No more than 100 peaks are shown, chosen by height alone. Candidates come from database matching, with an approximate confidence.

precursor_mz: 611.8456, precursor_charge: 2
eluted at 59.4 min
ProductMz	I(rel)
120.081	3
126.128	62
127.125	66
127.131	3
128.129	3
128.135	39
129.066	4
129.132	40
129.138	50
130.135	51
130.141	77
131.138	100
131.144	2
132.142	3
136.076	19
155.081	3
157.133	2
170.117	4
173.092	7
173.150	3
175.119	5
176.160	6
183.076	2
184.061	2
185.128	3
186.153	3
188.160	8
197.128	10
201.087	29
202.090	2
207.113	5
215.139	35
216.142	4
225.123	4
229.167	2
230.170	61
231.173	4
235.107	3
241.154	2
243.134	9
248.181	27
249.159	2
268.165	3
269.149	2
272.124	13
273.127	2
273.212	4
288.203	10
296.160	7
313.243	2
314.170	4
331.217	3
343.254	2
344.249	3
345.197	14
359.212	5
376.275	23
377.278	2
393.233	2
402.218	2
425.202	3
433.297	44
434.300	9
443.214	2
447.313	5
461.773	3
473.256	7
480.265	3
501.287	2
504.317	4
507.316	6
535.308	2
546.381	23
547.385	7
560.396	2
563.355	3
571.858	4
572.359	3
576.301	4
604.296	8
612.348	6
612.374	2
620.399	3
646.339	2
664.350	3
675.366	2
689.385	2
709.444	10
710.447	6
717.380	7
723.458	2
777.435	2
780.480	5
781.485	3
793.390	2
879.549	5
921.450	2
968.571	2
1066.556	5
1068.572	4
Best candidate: EIAEAYLGK(tmt)
Confidence: 99%
Modified residues: a TMT 6/10/11-plex tag on K9
Chemical formula: C53[13C]4H92N11[15N]O17
Mass error: -3.4 ppm
Explained intensity: 73%
Bond coverage: 7 of 8
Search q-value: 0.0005
Species: Mus musculus
Neutral mass: 1221.677 Da
Residues whose order the peaks leave open: E1-I2
Ion assignments:
ion	m/z
reporter	131.14
reporter	130.14
reporter	127.13
reporter	126.13
cleaved tag	230.17
reporter	130.14
reporter	129.14
y2	433.30
reporter	129.13
reporter	128.14
a2	215.14
y1	376.28
y3	546.38
Y immonium	136.08
internal AEA	272.12
y4	709.44
y2 iso1	434.30
b2	243.13
b3-H2O	296.16
y3 iso1	547.39
y4 iso1	710.45
y5	780.48
b2-H2O	225.12
cleaved tag iso1	231.17
b3	314.17
a2 iso1	216.14
y5 iso1	781.49
reporter	127.13
reporter iso1	132.14
reporter	128.13
b4-H2O	425.20
y1 iso1	377.28
reporter	131.14
internal AEA iso1	273.13
b4	443.21

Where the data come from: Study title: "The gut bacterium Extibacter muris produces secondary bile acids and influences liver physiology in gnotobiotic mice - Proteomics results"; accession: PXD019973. Sample organism: Mus musculus. The digest was prepared with trypsin. The instrument was Q Exactive HF.